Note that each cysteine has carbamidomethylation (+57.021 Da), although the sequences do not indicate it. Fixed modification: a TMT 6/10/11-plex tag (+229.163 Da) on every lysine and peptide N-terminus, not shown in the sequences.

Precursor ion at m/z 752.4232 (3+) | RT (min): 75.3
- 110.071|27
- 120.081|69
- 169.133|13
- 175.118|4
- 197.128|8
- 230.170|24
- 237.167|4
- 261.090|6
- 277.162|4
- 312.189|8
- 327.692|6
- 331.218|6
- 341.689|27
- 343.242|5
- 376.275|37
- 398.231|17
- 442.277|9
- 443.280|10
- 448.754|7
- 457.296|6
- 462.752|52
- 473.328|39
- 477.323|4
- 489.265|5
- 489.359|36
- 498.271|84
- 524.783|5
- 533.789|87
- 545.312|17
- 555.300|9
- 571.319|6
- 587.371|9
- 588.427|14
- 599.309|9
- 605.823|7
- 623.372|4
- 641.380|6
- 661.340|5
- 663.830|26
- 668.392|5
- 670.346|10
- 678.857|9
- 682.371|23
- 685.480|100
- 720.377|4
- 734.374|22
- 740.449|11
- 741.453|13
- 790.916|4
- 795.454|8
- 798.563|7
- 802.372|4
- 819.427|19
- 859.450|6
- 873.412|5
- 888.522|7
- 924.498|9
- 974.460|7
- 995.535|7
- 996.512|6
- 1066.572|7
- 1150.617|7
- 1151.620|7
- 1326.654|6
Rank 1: ISDHLEAAMEMIPVLK
Estimated confidence: 99%
Precursor error: +0.3 ppm; Matched intensity: 64%; From protein: Dimethylglycine dehydrogenase, mitochondrial (Dmgdh, Q9DBT9); Taxon: Mus musculus
Fragment annotation: 685.480 = y4, 533.789 = b8^2, 498.271 = b7^2, 462.752 = b6^2, 376.275 = y1, 489.359 = y2, 341.689 = b4^2, 110.071 = immonium H, 663.830 = b10^2, 230.170 = tag ion, 682.371 = b4, 545.312 = b3, 398.231 = b5^2, 588.427 = y3, 169.133 = internal PV-CO, 599.309 = b9^2, 924.498 = b6, 197.128 = internal PV, 795.454 = b5, 1066.572 = b8, 798.563 = y5, 995.535 = b7, 261.090 = internal ME, 1326.654 = b10, 343.242 = y4^2, 489.265 = b7-H2O^2, 524.783 = b8-H2O^2

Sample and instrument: The analysed material came from Mus musculus. Recorded for this sample: strain: C57BL/6N; sex: male and female mixed in TMT set. Proteolysis was carried out with trypsin. Run on Orbitrap Exploris 240, fragmented with HCD.